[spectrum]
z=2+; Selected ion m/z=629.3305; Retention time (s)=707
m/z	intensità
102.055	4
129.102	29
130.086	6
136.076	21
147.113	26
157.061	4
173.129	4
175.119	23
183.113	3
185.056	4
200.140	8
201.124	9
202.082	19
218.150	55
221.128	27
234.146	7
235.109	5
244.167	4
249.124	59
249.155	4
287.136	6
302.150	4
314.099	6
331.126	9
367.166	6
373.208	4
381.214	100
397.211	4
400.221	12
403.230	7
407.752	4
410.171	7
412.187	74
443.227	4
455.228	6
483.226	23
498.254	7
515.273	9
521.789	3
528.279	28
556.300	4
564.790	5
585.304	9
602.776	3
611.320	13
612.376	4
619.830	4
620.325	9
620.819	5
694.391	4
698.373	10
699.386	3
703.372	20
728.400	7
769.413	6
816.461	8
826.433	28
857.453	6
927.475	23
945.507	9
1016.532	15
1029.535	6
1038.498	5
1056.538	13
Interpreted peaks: y1 at 147.113, y2 at 218.150, y4 at 403.230, y6 at 694.391, y7 at 857.453, y9 at 1029.535, y9(2+) at 515.273, y1-H2O at 129.102, y1-NH3 at 130.086, y2-H2O at 200.140, a1 at 102.055, a2 at 201.124, parent-H2O(2+) at 620.325, parent-NH3(2+) at 620.819, imm(Y) at 136.076
Matches:
  EVTAYYKGQAK | almost certain, 99%
Calculated mass: 1256.6401 Da
Precursor mass error: +5.0 ppm
Matched intensity: 24%
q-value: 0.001
Source protein: Alpha-2-macroglobulin domain protein (Celly_2121, F0REG7)
Position in protein: 1664-1674
Order not shown by the fragments: E1-V2, T3-A4, Y6-K7, G8-Q9
Probable second peptide in the scan: SNETGASLTYSK, charge 2, m/z 629.30; its peaks: b2 at 202.082, y2 at 234.146, b3 at 331.126, y3 at 397.211, y4 at 498.254, y6 at 698.373, y7 at 769.413, y8 at 826.433, y9 at 927.475

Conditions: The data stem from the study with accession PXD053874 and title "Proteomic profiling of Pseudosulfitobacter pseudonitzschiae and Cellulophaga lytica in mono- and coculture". The study's record names Cellulophaga lytica and Pseudosulfitobacter pseudonitzschiae. Proteolysis was carried out with trypsin. Acquisition: HCD on Orbitrap Exploris 480.